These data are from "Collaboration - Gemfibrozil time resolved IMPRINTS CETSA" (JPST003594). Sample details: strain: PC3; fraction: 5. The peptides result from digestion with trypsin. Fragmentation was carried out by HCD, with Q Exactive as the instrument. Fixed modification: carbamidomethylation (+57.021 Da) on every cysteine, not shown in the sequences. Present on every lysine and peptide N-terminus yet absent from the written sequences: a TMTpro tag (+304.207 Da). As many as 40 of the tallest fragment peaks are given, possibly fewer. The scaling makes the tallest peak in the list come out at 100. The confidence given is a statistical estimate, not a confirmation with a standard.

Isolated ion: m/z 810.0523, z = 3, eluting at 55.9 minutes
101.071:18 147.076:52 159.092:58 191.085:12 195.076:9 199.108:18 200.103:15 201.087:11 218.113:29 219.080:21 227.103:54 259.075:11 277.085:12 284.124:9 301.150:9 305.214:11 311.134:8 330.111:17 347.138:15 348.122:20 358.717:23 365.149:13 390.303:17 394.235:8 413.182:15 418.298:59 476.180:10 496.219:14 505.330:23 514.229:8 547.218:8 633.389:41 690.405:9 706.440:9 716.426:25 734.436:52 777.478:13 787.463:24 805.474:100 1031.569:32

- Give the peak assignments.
  y1 +Q = 147.076, y2 +A = 218.113, y3 +M[Oxidation] = 365.149, b1 +I = 418.298, b2 +S = 505.330, b3 +Q = 633.389, b4 +T = 734.436, b5 +A = 805.474, b7 +PE = 1031.569, y2-H2O = 200.103, y2-NH3 = 201.087, y3-CH4SO = 301.150, y3-H2O = 347.138, y3-NH3 = 348.122, y4-NH3 = 476.180, y5-NH3 = 547.218, b4-H2O = 716.426, b5-H2O = 787.463, a1 = 390.303, a4 = 706.440, a5 = 777.478, internal-AM[Oxidation]-CO = 191.085, internal-PE-CO = 199.108, internal-AM[Oxidation] = 219.080, internal-PE = 227.103, internal-M[Oxidation]E-H2O = 259.075, internal-M[Oxidation]E = 277.085, internal-PEW = 413.182, internal-PEWT = 514.229, immonium Q = 101.071, immonium W = 159.092, whole tag = 305.214

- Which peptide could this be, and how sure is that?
  ISQTAPEWTAQAM[Oxidation]EAQM[Oxidation]AQ - 0.98

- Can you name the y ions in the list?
  y1, y2 and y3.